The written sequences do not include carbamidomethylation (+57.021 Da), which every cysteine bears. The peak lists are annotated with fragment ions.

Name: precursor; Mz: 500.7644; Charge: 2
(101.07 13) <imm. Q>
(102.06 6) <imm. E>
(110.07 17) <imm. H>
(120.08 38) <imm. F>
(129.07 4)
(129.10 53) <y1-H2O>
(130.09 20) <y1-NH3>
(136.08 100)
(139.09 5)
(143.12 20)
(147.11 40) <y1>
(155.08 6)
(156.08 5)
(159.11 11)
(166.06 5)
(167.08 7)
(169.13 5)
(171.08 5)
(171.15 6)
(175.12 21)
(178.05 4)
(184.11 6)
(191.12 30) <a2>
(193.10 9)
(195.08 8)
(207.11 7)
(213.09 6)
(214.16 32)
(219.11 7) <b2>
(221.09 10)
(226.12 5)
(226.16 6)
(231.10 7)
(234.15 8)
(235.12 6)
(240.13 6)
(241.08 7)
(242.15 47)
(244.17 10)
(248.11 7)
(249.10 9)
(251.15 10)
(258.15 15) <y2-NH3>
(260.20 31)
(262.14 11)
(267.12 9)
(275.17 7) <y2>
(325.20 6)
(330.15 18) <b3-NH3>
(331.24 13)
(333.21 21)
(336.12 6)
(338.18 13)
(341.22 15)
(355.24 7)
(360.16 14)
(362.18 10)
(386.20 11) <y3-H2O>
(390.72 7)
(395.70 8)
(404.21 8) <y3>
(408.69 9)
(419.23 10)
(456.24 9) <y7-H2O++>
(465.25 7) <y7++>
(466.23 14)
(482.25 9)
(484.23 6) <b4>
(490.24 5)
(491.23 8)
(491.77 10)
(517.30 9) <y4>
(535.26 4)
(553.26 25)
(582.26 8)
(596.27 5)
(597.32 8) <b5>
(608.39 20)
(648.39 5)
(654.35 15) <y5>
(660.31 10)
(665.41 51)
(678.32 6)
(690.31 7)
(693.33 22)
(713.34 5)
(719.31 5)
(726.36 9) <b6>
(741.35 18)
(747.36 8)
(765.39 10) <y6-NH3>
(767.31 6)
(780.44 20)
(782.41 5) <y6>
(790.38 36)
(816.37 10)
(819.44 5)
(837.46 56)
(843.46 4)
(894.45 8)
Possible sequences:
* AFQHLEQK	0.99
Mods: none | Chemical formula: C45H69N13O13 | Calculated monoisotopic mass: 999.5138 Da | Precursor error: +0.5 ppm | Share of listed intensity explained: 27% | From protein: Testis-specific Y-encoded-like protein 1 (Tspyl1, O88852) | Location: 191-198 | Taxon: Mus musculus | Observed mass: 999.514 Da

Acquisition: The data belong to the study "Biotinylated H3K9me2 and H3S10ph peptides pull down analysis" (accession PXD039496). This one is from Mus musculus. Conditions of this sample: strain: EGFP-SSC cell line; material: spermatogonial stem cell lysate; treatment: H3K9me2 peptide bait; time: 48 h differentiation co-culture; extract: biotin-streptavidin peptide pull-down, on-bead digest. Digestion protease: trypsin. Mass spectrometer: Orbitrap Fusion Lumos. The peak lists were processed by MaxQuant, which moves fragments of known charge to their 1+ m/z.